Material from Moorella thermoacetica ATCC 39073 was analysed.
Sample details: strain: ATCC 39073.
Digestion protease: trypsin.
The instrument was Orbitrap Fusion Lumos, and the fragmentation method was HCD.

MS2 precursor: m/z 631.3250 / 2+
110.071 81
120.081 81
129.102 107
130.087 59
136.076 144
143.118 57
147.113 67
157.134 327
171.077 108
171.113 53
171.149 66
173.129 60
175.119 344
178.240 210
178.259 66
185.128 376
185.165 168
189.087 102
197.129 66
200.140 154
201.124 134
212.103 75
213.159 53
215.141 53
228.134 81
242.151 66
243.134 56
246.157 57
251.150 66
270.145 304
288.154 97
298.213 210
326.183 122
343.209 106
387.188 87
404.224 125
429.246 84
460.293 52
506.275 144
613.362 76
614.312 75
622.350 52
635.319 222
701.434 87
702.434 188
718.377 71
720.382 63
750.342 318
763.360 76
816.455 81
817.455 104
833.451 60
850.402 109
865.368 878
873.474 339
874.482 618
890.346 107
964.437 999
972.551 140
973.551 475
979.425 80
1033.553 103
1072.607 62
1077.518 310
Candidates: {"ALIVDDEYPAR": "99%"}
Intensity explained: 46%; Bond coverage: 9 of 10; Precursor neutral mass: 1260.635 Da; Order taken from the database: A1-L2
Ion assignments: 964.44 y8; 865.37 y7; 185.13 b2; 175.12 y1; 157.13 a2; 750.34 y6; 1077.52 y9; 635.32 y5; 298.21 b3; 185.17 IV-CO internal; 506.28 y4; 136.08 imm Y; 326.18 y3-NH3; 343.21 y3; 246.16 y2; 213.16 IV internal